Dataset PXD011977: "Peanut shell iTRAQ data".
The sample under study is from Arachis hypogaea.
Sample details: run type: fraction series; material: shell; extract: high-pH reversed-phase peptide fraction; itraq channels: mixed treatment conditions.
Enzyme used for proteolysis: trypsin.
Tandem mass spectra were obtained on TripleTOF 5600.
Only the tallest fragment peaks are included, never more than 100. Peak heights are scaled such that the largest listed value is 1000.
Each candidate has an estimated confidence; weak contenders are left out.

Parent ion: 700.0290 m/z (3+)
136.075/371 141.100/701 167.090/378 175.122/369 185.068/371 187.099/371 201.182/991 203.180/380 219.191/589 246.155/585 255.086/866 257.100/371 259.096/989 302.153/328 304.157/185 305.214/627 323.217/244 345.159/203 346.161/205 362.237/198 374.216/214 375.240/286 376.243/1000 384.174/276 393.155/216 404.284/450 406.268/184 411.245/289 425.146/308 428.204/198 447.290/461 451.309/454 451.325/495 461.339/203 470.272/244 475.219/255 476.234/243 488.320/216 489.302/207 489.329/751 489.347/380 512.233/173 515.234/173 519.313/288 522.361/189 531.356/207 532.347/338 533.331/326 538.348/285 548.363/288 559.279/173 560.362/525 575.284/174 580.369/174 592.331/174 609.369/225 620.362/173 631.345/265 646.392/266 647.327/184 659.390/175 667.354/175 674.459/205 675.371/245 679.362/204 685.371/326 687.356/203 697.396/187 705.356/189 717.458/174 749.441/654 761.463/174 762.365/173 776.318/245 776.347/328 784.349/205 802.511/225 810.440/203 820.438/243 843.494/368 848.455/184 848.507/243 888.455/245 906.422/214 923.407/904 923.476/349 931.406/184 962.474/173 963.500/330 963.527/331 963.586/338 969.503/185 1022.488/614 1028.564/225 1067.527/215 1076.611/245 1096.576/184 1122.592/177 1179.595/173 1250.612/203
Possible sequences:
1. [iTRAQ8plex]-ALPYVDIVFGNETEAR | 99%
Calculated monoisotopic mass: 2097.1049 Da
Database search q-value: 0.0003
Protein: Adenosine kinase (Ahy_A02g005504, A0A445E7D6)
Order taken from the database: P3-Y4, G10-E12, T13-E14
Annotated peaks: 136.075: immonium Y | 175.122: y1 | 246.155: y2 | 376.243: b1 | 461.339: a2 | 476.234: y4 | 489.329: b2 | 559.279: y10-H2O++ | 749.441: b4 | 776.347: y7 | 848.507: b5 | 923.407: y8 | 963.527: b6 | 1022.488: y9 | 1076.611: b7 | 1250.612: y11